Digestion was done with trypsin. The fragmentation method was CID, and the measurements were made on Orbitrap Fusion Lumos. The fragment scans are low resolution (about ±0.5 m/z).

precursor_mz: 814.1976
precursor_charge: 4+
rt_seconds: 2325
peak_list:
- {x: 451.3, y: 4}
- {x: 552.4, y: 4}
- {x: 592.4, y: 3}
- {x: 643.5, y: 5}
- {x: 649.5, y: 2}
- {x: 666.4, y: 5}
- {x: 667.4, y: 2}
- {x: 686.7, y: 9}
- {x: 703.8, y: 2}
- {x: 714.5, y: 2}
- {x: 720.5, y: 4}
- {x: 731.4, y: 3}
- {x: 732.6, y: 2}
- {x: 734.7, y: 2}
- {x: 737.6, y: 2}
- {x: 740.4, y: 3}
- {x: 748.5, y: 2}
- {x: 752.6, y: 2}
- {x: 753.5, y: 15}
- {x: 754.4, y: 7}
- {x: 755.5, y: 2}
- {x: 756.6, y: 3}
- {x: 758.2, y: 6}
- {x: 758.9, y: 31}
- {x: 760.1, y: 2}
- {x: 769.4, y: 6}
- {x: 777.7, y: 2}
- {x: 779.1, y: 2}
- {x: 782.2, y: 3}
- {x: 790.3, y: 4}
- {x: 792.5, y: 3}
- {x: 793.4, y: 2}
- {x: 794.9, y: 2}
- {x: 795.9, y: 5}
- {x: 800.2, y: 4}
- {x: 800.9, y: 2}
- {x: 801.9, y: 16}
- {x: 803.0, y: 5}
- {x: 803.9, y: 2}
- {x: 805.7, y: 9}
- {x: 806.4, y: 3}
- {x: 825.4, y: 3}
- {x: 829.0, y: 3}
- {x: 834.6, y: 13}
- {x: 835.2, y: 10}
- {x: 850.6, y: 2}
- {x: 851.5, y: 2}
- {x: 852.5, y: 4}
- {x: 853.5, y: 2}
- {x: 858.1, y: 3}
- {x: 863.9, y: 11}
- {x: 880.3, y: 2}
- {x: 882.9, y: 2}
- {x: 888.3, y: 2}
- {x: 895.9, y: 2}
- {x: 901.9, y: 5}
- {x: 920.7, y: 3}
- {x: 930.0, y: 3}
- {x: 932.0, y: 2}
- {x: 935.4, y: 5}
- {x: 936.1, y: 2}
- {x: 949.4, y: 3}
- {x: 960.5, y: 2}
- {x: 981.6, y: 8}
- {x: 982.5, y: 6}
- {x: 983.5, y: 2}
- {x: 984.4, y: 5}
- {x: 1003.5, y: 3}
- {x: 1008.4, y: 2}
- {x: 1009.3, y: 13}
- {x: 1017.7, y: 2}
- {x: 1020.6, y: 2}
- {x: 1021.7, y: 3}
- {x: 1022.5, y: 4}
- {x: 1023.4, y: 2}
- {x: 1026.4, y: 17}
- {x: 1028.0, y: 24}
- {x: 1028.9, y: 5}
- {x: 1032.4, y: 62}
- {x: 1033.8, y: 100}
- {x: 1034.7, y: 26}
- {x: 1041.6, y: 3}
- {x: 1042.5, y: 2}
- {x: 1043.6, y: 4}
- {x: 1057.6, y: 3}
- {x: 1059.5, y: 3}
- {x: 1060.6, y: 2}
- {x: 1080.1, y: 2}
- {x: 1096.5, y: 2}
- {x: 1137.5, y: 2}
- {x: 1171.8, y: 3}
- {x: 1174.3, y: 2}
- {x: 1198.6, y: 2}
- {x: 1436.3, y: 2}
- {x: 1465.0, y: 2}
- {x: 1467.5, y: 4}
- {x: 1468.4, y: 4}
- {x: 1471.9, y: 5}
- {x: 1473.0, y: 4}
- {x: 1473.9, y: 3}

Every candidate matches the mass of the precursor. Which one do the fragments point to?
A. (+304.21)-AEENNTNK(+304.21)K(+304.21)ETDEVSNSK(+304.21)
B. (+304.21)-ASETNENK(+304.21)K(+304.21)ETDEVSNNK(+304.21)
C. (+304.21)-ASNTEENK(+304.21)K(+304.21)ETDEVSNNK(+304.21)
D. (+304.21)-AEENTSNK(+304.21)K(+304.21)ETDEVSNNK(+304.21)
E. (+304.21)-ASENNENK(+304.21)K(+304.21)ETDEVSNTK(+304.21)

Answer E: (+304.21)-ASENNENK(+304.21)K(+304.21)ETDEVSNTK(+304.21).

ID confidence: 99%
Peak annotations:
- b(13)^3+, 801.9
- y(4), 753.5
- y(5)-18 or b(14)^3+, 834.6
- b(15)^3+, 863.9
- b(10)^3+, 686.7
- y(6), 981.6
- y(4) M+1, 754.4
- y(6) M+1, 982.5
- y(3), 666.4
- y(2), 552.4
- y(1), 451.3
- y(5), 852.5
- b(3), 592.4
- b(6), 949.4
- y(5) M+1, 853.5
- y(3) M+1, 667.4